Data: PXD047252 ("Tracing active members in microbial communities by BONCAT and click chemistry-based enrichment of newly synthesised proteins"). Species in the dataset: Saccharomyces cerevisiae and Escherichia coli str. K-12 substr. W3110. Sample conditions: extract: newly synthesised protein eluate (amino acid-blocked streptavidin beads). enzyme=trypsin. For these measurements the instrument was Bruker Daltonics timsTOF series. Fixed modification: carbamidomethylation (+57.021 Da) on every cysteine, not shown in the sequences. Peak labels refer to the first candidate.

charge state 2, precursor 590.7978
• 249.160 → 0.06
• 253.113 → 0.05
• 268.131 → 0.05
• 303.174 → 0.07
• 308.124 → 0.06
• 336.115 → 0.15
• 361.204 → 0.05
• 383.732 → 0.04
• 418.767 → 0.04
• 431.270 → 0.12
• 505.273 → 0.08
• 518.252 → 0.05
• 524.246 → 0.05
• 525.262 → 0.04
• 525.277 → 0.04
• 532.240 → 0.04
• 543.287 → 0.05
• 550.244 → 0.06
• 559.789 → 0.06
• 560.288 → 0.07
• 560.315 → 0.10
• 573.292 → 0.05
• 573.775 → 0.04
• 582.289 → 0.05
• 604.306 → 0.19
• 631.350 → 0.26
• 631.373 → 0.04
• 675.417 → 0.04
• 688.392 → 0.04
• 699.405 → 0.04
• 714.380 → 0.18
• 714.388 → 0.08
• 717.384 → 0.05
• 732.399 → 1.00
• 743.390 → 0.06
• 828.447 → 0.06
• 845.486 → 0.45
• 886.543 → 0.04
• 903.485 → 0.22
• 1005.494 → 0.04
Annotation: y(6) = 732.399, y(7) = 845.486, y(5) = 631.350, b(3) = 336.115, y(3) = 431.270, y(4) = 560.315, y(6)-18 = 714.388, b(5) = 550.244, y(7)-17 = 828.447, a(3) = 308.124, y(4)-17 = 543.287, precursor-17^2+ = 582.289, b(5)-18 = 532.240
Proposed peptide: N[Deamidated]GYLTAEQRK (0.90)
Modified residues: deamidation on N1; Elemental formula: C50H81N15O18; Calculated mass: 1179.5884 Da; Mass error: -6.2 ppm; Cleavages seen: 5 of 9; Source protein: Pantothenate synthetase (panC, Q8X930); Location: 190-199; Taxon: Escherichia coli; Observed mass: 1179.581 Da; Order not shown by the fragments: N1-Y3, Q8-K10